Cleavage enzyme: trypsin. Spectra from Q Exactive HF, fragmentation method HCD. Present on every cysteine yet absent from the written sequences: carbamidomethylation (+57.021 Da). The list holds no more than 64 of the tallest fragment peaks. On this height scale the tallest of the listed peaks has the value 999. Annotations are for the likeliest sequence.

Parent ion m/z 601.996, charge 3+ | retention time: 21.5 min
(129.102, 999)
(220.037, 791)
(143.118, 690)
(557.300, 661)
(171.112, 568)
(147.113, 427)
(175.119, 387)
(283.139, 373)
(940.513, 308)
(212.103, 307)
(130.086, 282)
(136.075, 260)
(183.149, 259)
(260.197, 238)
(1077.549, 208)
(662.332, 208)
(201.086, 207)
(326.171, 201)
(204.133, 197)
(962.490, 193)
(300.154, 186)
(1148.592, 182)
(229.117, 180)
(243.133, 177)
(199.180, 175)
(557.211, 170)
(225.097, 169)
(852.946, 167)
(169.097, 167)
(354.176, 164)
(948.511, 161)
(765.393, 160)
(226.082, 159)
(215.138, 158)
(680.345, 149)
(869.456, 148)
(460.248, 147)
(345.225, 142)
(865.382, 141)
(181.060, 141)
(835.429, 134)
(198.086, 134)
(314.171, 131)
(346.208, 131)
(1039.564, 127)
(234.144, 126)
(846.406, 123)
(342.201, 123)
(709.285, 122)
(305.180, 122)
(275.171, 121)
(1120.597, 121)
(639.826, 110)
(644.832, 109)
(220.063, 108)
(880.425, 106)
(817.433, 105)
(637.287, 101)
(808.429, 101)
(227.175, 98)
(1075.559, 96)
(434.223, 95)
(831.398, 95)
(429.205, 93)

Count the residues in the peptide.
17 residues in total.

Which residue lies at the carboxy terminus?
Residue: lysine (K).

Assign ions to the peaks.
  147.113 y1
  204.133 y2
  275.171 y3
  346.208 y4
  460.248 y5
  557.300 y6
  765.393 y8
  880.425 y9
  639.826 y12++
  817.433 y15++
  852.946 y16++
  171.112 b2
  300.154 b3
  1039.564 b9
  129.102 y1-H2O
  130.086 y1-NH3
  808.429 y15-H2O++
  143.118 a2
  283.139 int PNA
  314.171 int AEL
  354.176 int PNAA

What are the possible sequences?
VAELLLERDAHPNAAGK
Confidence: 0.99